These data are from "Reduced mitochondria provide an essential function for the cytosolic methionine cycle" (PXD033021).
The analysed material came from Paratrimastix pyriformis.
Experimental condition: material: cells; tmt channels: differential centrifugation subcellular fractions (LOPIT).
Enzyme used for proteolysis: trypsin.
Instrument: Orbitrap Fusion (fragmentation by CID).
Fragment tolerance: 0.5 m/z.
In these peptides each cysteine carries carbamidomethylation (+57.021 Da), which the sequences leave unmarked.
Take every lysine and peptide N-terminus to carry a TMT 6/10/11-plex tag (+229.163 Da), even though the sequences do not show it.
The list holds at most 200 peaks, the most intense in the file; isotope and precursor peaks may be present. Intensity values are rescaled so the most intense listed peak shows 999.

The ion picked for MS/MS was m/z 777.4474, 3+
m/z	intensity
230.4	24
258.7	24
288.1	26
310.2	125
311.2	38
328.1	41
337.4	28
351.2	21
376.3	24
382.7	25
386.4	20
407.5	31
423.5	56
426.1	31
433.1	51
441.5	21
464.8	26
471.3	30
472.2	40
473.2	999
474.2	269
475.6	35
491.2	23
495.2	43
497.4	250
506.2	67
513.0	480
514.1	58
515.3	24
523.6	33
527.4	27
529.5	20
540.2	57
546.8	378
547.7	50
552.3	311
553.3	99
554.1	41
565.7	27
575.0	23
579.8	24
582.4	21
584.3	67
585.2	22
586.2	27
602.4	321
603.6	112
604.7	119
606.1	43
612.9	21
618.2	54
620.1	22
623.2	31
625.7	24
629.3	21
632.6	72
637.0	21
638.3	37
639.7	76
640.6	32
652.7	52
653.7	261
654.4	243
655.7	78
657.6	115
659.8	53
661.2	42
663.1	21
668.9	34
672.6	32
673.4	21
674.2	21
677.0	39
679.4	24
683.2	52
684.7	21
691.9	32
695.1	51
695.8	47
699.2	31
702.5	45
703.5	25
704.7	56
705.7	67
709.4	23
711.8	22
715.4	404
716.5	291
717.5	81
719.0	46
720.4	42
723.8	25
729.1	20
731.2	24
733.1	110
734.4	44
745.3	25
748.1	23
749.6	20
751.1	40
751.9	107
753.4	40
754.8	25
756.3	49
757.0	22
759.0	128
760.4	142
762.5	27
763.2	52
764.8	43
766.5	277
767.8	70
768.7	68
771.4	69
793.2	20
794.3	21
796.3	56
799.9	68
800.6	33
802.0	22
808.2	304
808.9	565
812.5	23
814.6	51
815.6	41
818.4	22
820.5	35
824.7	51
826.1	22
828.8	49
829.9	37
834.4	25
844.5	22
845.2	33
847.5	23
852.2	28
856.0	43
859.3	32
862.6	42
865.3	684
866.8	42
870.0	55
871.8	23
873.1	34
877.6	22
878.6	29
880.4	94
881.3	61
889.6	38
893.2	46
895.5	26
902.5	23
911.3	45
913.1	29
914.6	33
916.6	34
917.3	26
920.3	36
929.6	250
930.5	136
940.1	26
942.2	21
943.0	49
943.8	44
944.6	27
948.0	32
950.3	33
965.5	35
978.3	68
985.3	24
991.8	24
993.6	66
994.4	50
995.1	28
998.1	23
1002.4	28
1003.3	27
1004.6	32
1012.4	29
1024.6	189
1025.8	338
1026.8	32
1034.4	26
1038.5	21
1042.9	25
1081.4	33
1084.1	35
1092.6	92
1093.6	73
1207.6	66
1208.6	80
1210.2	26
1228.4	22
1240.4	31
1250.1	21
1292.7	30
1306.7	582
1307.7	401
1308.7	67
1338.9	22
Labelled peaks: 376.3: y1 | 473.2: y2 | 602.4: y3 | 715.4: y4 | 1024.6: y7 | 513.0: y7++ | 880.4: b6 | 497.4: b7++ | 1092.6: b8 | 546.8: b8++ | 1207.6: b9 | 604.7: b9++ | 1306.7: b10 | 653.7: b10++ | 759.0: b12++ | 808.9: b13++ | 865.3: b14++ | 929.6: b15++ | 474.2: y2 isotope | 603.6: y3 isotope | 881.3: b6 isotope | 1093.6: b8 isotope | 1307.7: b10 isotope
Best candidate: ESGDVYLVDVPLVIEPK (prob. 99%)
Molecular formula: C102[13C]8H178N20[15N]2O32; Calculated monoisotopic mass: 2329.3187 Da; Explained intensity: 44%; Source protein: Dynactin subunit 4 (PAPYR_8061, A0ABQ8UG48); Protein's organism: Paratrimastix pyriformis; Measured neutral mass: 2329.320 Da; Residues whose order the peaks leave open: E1-Y6, P11-L12